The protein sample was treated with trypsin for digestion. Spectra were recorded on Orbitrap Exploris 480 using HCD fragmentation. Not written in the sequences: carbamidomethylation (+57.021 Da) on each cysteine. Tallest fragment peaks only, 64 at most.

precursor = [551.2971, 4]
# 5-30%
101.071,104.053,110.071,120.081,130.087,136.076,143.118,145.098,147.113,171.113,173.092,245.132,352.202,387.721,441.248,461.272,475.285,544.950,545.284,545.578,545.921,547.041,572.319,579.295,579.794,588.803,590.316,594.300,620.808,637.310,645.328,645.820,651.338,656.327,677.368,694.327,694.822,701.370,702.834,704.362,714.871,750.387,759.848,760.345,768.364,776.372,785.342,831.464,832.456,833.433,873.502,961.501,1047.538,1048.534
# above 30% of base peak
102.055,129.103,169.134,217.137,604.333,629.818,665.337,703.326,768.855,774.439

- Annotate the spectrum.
  147.113 -> y1; 475.285 -> y4; 604.333 -> y5; 352.202 -> y6²⁺; 774.439 -> y7; 387.721 -> y7²⁺; 873.502 -> y8; 572.319 -> y12²⁺; 701.370 -> y14²⁺; 677.368 -> y20³⁺; 173.092 -> b2; 594.300 -> b12²⁺; 629.818 -> b13²⁺; 665.337 -> b14²⁺; 714.871 -> b15²⁺; 750.387 -> b16²⁺; 129.103 -> y1-H2O; 130.087 -> y1-NH3; 620.808 -> b13-H2O²⁺; 656.327 -> b14-H2O²⁺; 145.098 -> a2; 547.041 -> parent-NH3⁴⁺; 102.055 -> imm. E

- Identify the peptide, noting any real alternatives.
  TAAKKETAEEGAAAVAVEEAKK
Reliability: confident
Apparently also in the isolation window: IMDNQSEQLEGKEK (3+), giving 245.132 -> b2; 461.272 -> y4; 590.316 -> y5; 831.464 -> y7; 1047.538 -> y9